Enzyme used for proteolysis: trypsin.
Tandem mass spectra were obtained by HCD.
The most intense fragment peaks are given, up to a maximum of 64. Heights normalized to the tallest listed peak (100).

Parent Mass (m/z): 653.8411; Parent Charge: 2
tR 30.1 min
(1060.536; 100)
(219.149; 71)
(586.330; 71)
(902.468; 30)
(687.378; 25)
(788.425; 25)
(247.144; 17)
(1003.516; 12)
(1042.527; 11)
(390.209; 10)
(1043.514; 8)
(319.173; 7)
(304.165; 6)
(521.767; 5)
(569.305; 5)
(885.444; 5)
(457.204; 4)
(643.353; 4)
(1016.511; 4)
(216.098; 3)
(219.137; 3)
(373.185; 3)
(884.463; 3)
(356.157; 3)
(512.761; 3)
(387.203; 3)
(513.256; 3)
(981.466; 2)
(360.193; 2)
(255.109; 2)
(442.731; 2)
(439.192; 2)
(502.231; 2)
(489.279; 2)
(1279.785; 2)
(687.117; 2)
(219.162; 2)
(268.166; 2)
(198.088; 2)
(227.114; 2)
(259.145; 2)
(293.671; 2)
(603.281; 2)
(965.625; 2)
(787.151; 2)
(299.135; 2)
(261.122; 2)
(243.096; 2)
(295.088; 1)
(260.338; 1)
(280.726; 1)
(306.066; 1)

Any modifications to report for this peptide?
No modifications to list.

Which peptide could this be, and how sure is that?
1) FVGTNTTPVAGSR (99%)

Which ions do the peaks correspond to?
319.173: y3 +GSR
390.209: y4 +A
489.279: y5 +V
586.330: y6 +P
293.671: y6^2
687.378: y7 +T
788.425: y8 +T
902.468: y9 +N
1003.516: y10 +T
1060.536: y11 +G
247.144: b2 +FV
304.165: b3 +G
373.185: y4-17
569.305: y6-17
884.463: y9-18
885.444: y9-17
442.731: y9-18^2
1042.527: y11-18
1043.514: y11-17
521.767: y11-18^2
387.203: b4-18
502.231: b5-17
603.281: b6-17
219.149: a2
198.088: int(TN-18)
216.098: int(TN)
268.166: int(PVA)

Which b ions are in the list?
b2 and b3.

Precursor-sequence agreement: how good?
Theory gives m/z 653.8411; the error is then -0.1 ppm.

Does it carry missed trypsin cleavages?
No missed sites.